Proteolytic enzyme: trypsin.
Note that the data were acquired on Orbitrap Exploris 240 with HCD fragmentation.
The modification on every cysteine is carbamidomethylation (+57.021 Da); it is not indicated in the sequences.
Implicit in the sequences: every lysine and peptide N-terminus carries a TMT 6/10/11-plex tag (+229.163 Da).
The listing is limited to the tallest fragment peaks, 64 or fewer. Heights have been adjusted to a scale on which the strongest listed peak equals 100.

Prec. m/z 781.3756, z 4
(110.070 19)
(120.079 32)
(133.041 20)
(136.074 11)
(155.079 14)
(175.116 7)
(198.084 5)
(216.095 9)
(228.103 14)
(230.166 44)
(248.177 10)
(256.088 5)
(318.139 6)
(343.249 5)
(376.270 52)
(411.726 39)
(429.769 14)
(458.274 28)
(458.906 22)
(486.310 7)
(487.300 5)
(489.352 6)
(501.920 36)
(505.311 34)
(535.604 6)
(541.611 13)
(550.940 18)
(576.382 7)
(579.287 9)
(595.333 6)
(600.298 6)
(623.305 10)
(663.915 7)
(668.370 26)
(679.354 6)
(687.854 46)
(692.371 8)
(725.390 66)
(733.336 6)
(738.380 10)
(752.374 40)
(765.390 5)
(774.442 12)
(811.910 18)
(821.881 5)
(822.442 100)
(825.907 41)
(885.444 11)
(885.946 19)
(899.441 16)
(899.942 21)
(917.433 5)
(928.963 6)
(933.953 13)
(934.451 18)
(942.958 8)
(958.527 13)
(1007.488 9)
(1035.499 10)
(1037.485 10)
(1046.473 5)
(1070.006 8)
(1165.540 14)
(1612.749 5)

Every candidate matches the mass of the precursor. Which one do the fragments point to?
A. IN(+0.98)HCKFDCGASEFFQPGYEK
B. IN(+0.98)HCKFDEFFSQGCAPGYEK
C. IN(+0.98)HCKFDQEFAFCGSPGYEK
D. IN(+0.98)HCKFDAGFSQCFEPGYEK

The answer is IN(+0.98)HCKFDEFFSQGCAPGYEK, option B.

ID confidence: 0.99
Annotated peaks: 110.070 (imm. H), 120.079 (imm. F), 133.041 (imm. C(cam)), 136.074 (imm. Y), 155.079 (internal PG), 198.084 (internal SQ-H2O), 216.095 (internal SQ), 230.166 (intact tag), 318.139 (internal PGY), 343.249 (b1+), 376.270 (y1+), 411.726 (y5++), 458.274 (b2+), 458.906 (b7+++), 487.300 (y2-H2O+), 501.920 (b8+++), 505.311 (y2+), 550.940 (b9+++), 595.333 (b3+), 668.370 (y3+), 687.854 (b7++), 725.390 (y4+), 752.374 (b8++), 822.442 (y5+), 825.907 (b9++), 899.441 (b10++), 899.942 (b10++ isotope), 933.953 (b11-H2O++), 934.451 (b11-NH3++), 942.958 (b11++), 1035.499 (b13++)